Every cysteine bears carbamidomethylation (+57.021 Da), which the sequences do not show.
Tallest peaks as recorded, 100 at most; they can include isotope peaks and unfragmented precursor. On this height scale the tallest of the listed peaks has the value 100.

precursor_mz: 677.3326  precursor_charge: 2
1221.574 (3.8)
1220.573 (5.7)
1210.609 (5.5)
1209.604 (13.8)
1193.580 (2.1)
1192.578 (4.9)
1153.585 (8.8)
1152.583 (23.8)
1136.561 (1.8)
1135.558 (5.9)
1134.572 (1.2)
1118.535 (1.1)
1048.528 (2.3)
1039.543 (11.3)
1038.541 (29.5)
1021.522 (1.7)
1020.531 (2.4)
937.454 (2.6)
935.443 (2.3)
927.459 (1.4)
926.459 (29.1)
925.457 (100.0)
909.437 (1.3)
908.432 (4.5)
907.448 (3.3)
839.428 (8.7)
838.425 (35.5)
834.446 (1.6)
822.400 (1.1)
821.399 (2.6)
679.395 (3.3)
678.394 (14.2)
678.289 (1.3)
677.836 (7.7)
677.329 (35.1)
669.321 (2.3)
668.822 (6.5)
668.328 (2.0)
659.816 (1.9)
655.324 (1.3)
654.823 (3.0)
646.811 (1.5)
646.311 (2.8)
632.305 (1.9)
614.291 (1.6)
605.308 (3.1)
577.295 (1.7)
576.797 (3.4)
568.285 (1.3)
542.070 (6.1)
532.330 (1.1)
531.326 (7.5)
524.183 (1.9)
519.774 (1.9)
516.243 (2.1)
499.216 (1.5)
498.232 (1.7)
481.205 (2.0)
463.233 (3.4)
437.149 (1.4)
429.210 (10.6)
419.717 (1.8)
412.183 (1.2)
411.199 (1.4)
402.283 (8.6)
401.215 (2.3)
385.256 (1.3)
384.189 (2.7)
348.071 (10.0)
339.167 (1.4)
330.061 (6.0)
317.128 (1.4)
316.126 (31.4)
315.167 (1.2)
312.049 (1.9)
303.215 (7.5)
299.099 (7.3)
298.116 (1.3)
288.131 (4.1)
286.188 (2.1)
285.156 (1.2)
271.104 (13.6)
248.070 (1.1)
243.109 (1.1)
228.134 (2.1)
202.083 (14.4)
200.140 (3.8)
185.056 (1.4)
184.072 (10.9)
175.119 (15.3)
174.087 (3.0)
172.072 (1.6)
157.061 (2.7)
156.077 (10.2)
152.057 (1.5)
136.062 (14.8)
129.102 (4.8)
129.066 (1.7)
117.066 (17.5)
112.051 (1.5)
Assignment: (+42.01)-LCIQET(+79.97)KALR
Chance of being right: 98%
PTMs: acetylation on the N-terminus and phosphorylation on T6 | Error: -1.2 ppm | Share of listed intensity explained: 47%
Peak labels:
925.457,y7
677.329,precursor^2+
316.126,b2
1038.541,y8
926.459,y7 iso1
175.119,y1
1039.543,y8 iso1
429.210,b3
677.836,precursor^2+ iso1
668.822,precursor-NH3^2+
908.432,y7-NH3
288.131,a2
200.140,internal KA
463.233,y7^2+
907.448,y7-H2O
1020.531,y8-H2O
669.321,precursor-NH3^2+ iso1
401.215,a3
519.774,y8^2+
1021.522,y8-H2O iso1
498.232,b7^2+
317.128,b2 iso1
411.199,b3-H2O
927.459,y7 iso2
909.437,y7-NH3 iso1
298.116,b2-H2O

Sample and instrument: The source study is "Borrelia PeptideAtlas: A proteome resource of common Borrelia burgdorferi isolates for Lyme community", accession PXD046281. In terms of species, the sample is from Borreliella burgdorferi. Conditions of this sample: run type: fraction series; strain: B31-5A4; extract: total proteome, high pH reversed-phase fractionation; fraction: fraction 2.